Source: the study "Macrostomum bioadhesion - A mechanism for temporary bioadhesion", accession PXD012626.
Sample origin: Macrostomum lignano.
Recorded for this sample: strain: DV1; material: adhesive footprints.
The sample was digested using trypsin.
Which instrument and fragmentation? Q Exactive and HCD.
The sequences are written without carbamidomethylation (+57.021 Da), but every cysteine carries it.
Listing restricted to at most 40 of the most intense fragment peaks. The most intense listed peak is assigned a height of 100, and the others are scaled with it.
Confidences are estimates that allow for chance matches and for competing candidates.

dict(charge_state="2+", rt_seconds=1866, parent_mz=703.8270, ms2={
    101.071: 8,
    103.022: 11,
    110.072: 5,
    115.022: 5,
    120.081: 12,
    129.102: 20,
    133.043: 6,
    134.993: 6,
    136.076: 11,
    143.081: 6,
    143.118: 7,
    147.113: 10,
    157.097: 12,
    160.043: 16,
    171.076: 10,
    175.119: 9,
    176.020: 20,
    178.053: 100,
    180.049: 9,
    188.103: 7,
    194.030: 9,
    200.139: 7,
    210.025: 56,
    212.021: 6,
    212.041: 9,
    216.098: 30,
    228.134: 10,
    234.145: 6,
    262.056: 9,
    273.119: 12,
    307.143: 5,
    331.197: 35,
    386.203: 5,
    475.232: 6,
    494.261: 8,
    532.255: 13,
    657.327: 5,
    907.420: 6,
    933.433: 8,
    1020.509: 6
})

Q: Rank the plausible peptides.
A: VGSTEFEYYPSK
Posterior probability: 0.99

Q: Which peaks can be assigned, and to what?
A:
| m/z | ion |
|---|---|
| 147.11 | y1 |
| 234.15 | y2 |
| 331.20 | y3 |
| 494.26 | y4 |
| 657.33 | y5 |
| 933.43 | y7 |
| 157.10 | b2 |
| 129.10 | a2 |
| 120.08 | Imm-F |
| 136.08 | Imm-Y |

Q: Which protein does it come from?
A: VWFD domain-containing protein (BOX15_Mlig026350g1, A0A267GUZ7), residues 4940 to 4951.